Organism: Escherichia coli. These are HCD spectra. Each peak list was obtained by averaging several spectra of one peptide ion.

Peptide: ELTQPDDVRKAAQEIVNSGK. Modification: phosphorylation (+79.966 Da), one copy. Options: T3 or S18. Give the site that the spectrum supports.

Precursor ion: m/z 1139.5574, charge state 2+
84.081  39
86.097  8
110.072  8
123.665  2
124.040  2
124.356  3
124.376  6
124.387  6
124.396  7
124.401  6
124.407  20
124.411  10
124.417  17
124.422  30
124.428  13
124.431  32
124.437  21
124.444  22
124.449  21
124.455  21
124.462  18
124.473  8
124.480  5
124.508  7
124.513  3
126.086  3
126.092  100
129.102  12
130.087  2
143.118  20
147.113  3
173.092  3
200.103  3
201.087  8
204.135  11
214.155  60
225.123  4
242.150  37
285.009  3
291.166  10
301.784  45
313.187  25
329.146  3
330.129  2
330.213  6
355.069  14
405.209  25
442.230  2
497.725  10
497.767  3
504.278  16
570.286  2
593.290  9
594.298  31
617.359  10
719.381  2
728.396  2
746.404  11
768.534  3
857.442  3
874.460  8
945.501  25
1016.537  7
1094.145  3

The modification is placed on T3, which gives ELT(+79.97)QPDDVRKAAQEIVNSGK. The assignment to T3 agrees with y4 at 405.209, y5 at 504.278 and y7 at 746.404, while the assignment to S18 does not.

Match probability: 99%
Explained peaks: y1 = 147.113; y2 = 204.135; y3 = 291.166; y4 = 405.209; y5 = 504.278; y6 = 617.359; y7 = 746.404; y8 = 874.460; y9 = 945.501; y10 = 1016.537; y1-H2O = 129.102; y1-NH3 = 130.087; y7-H2O = 728.396; y8-NH3 = 857.442; b2-H2O = 225.123; imm(K-NH3) = 84.081; imm(L/I) = 86.097